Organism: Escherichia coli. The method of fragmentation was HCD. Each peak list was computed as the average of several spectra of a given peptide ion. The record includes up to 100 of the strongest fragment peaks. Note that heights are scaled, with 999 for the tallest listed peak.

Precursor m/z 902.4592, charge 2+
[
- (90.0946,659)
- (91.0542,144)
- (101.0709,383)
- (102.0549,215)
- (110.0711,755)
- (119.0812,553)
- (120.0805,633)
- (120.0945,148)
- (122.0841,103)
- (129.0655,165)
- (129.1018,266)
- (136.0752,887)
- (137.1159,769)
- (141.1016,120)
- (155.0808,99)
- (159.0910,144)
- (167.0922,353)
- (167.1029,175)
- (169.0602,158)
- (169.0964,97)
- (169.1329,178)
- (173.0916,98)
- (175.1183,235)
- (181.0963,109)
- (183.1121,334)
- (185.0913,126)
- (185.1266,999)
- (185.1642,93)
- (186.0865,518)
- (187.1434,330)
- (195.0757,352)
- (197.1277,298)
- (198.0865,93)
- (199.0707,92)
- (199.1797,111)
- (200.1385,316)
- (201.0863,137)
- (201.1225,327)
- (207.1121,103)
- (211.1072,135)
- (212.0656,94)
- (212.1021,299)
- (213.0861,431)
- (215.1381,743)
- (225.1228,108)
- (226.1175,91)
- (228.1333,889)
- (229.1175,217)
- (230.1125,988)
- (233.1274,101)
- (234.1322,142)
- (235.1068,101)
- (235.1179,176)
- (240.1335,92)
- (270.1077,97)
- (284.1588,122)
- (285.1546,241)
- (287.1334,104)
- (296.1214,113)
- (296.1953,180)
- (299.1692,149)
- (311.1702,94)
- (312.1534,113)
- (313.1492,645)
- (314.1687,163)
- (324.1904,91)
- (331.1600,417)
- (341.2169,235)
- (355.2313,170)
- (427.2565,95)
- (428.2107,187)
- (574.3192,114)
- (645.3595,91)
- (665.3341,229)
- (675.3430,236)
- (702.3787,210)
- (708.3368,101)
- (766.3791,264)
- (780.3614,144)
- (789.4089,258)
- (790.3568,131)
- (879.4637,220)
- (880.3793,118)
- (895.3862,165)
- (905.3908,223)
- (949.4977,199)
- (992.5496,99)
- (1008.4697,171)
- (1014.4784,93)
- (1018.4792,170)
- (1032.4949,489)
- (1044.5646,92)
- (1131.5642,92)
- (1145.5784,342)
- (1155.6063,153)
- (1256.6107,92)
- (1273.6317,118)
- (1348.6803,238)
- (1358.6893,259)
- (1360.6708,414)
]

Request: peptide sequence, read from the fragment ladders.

Taking the precursor at m/z 902.4592 with its charge of 2+, we get a neutral mass of 1802.904 Da.

The y ladder begins at 19.018 (water plus a proton) and is read from the C-terminus:
y1 185.1266: +166.1088 = R(+10.01)
y2 314.1687: +129.0421 = E
y3 427.2565: +113.0878 = L/I
y4 574.3192: +147.0627 = F
y5 645.3595: +71.0403 = A
y6 702.3787: +57.0192 = G
y7 789.4089: +87.0302 = S
y9 1032.4949: +243.0860 = possibly D + Q, or E + N, or G + W
y10 1145.5784: +113.0835 = L/I
y11 1273.6317: +128.0533 = Q
y12 1360.6708: +87.0391 = S
Gap between the last y ion and the whole peptide (MH+): 443.24 = residues left unassigned

Reading the b ions from the N-terminus, with a proton (1.007) as the start:
b2 230.1125: +229.1052 = possibly Q + T
b3 331.1600: +101.0475 = T

Joining the ladders at b 331.1600 and y 1360.6708: 113.09 = L/I

So far the sequence reads [229.1052]TLSQL[243.0860]SGAFLER(+10.01), with masses in place of the unread parts. L stands for leucine or isoleucine, which have the same mass.

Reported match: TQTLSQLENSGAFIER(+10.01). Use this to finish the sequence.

229.1052 Da is TQ, whose residues add up to 229.106.
243.0860 Da is EN, whose residues add up to 243.086.
Total: 1802.904 Da calculated, 1802.904 Da from the precursor.

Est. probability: 0.99
Assigned peaks:
| m/z | ion |
|---|---|
| 101.0709 | imm. Q |
| 102.0549 | imm. E |
| 120.0805 | imm. F |
| 185.1266 | y1 |
| 212.1021 | b2-H2O |
| 213.0861 | b2-NH3 |
| 230.1125 | b2 |
| 313.1492 | b3-H2O |
| 314.1687 | y2 |
| 331.1600 | b3 |
| 427.2565 | y3 |
| 574.3192 | y4 |
| 645.3595 | y5 |
| 702.3787 | y6 |
| 789.4089 | y7 |
| 1014.4784 | y9-H2O |
| 1032.4949 | y9 |
| 1145.5784 | y10 |
| 1256.6107 | y11-NH3 |
| 1273.6317 | y11 |
| 1360.6708 | y12 |